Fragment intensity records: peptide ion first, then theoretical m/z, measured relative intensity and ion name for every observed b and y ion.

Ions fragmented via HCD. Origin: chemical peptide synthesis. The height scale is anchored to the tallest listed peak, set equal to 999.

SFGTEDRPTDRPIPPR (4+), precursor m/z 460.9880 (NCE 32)
BEGIN PEAKS
175.119:267 "y1"
235.108:96 "b2"
290.184:6 "y5++"
368.235:117 "y6++"
369.224:54 "y3"
402.235:72 "y10+++"
425.748:14 "y7++"
440.577:54 "y11+++"
483.592:30 "y12+++"
517.274:100 "y13+++"
522.219:5 "b5"
524.799:53 "y9++"
536.281:999 "y14+++"
579.361:97 "y5"
585.304:227 "y15+++"
END PEAKS

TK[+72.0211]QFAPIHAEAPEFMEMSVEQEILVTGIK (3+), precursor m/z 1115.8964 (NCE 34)
BEGIN PEAKS
147.113:357 "y1"
159.113:99 "y3++"
302.171:819 "b2"
317.218:296 "y3"
373.198:108 "b6++"
418.266:789 "y4"
430.230:455 "b3"
517.334:372 "y5"
577.298:157 "b4"
630.419:476 "y6"
648.335:145 "b5"
743.503:470 "y7"
746.875:164 "b13++"
820.409:165 "b14++"
872.545:346 "y8"
950.451:137 "b16++"
995.531:114 "b8"
1000.604:367 "y9"
1066.568:219 "b9"
1129.646:691 "y10"
1195.611:304 "b10"
1228.715:311 "y11"
1266.648:893 "b11"
1315.747:515 "y12"
1446.787:999 "y13"
1575.830:134 "y14"
1639.812:106 "b14"
END PEAKS

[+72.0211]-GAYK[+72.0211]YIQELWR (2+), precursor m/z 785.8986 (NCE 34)
BEGIN PEAKS
175.119:222 "y1"
201.087:50 "b2"
361.198:187 "y2"
364.150:238 "b3"
474.282:126 "y3"
564.266:239 "b4"
603.325:147 "y4"
604.327:43 "y8++"
727.330:58 "b5"
731.383:342 "y5"
840.414:8 "b6"
844.468:404 "y6"
1007.531:999 "y7"
1097.515:13 "b8"
1207.647:292 "y8"
1370.710:35 "y9"
END PEAKS

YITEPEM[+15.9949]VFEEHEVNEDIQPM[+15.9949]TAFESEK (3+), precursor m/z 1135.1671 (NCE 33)
BEGIN PEAKS
147.113:195 "y1"
277.155:999 "b2"
363.187:565 "y3"
378.202:305 "b3"
492.230:318 "y4"
528.239:134 "y9++"
639.298:417 "y5"
710.336:239 "y6"
811.383:187 "y7"
1055.471:449 "y9"
END PEAKS

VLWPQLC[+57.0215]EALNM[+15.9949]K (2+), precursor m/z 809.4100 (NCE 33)
BEGIN PEAKS
147.113:157 "y1"
213.160:999 "b2"
294.148:207 "y2"
399.239:142 "b3"
408.191:417 "y3"
496.292:41 "b4"
521.275:173 "y4"
592.312:251 "y5"
721.355:196 "y6"
END PEAKS

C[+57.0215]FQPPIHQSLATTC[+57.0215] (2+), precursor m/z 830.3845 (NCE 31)
BEGIN PEAKS
179.048:999 "y1"
308.106:587 "b2"
381.144:157 "y3"
436.165:478 "b3"
452.181:60 "y4"
548.256:47 "b9++"
565.265:17 "y5"
604.798:43 "b10++"
612.806:23 "y11++"
640.316:45 "b11++"
741.364:23 "b13++"
743.354:109 "b6"
917.415:12 "y8"
1008.472:84 "b8"
1030.499:25 "y9"
1095.504:9 "b9"
1127.551:16 "y10"
1208.588:17 "b10"
1224.604:663 "y11"
1279.625:54 "b11"
1352.663:11 "y12"
1380.673:72 "b12"
1499.731:40 "y13"
END PEAKS

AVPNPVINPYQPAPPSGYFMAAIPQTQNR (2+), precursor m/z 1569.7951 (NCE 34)
BEGIN PEAKS
175.119:52 "y1"
479.261:62 "b5"
578.330:55 "b6"
691.414:53 "b7"
743.379:999 "y6"
856.464:71 "y7"
927.501:78 "y8"
998.538:62 "y9"
1276.647:51 "y11"
1777.869:123 "y16"
1945.959:140 "y18"
END PEAKS

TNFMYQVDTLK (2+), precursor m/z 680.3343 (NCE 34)
BEGIN PEAKS
147.113:116 "y1"
216.098:999 "b2"
260.197:66 "y2"
361.245:171 "y3"
363.166:376 "b3"
476.271:244 "y4"
494.207:13 "b4"
575.340:249 "y5"
703.398:191 "y6"
785.329:13 "b6"
866.462:728 "y7"
997.502:382 "y8"
1144.571:324 "y9"
1258.614:13 "y10"
END PEAKS

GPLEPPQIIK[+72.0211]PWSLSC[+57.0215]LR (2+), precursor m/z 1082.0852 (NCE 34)
BEGIN PEAKS
155.081:999 "b2"
175.119:425 "y1"
268.166:537 "b3"
288.203:89 "y2"
397.208:263 "b4"
494.261:122 "b5"
591.314:45 "b6"
719.372:72 "b7"
832.456:107 "b8"
945.540:49 "b9"
1145.656:68 "b10"
END PEAKS

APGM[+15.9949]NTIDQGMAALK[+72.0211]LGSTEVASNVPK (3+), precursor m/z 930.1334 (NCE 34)
BEGIN PEAKS
147.113:646 "y1"
169.097:215 "b2"
226.119:566 "b3"
244.166:999 "y2"
343.234:227 "y3"
544.309:270 "y5"
701.329:385 "b7"
1001.436:695 "b10"
1088.558:990 "y11"
1201.642:288 "y12"
1387.634:356 "b14"
1401.758:351 "y13"
END PEAKS

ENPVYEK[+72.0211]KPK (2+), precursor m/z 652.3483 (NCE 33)
BEGIN PEAKS
147.113:51 "y1"
244.093:285 "b2"
244.166:224 "y2"
341.146:78 "b3"
372.261:124 "y3"
432.745:57 "y6++"
440.214:38 "b4"
482.279:42 "y7++"
530.805:773 "y8++"
572.377:178 "y4"
587.827:35 "y9++"
603.277:7 "b5"
701.419:266 "y5"
732.320:10 "b6"
864.483:999 "y6"
932.436:7 "b7"
963.551:232 "y7"
1060.604:438 "y8"
END PEAKS

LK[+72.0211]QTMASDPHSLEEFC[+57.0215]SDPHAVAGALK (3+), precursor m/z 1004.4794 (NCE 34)
BEGIN PEAKS
147.113:142 "y1"
260.197:79 "y2"
314.207:778 "b2"
331.234:35 "y3"
383.732:64 "y8++"
388.255:137 "y4"
432.259:126 "y9++"
442.266:175 "b3"
459.293:359 "y5"
533.288:67 "y11++"
543.314:73 "b4"
558.361:193 "y6"
629.398:210 "y7"
766.457:78 "y8"
863.510:999 "y9"
978.537:53 "y10"
1065.569:89 "y11"
END PEAKS

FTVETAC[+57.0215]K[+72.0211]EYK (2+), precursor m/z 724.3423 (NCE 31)
BEGIN PEAKS
147.113:442 "y1"
249.123:999 "b2"
310.176:317 "y2"
348.192:76 "b3"
439.219:222 "y3"
477.234:160 "b4"
569.758:7 "b9++"
578.282:152 "b5"
600.284:50 "y9++"
639.335:360 "y4"
END PEAKS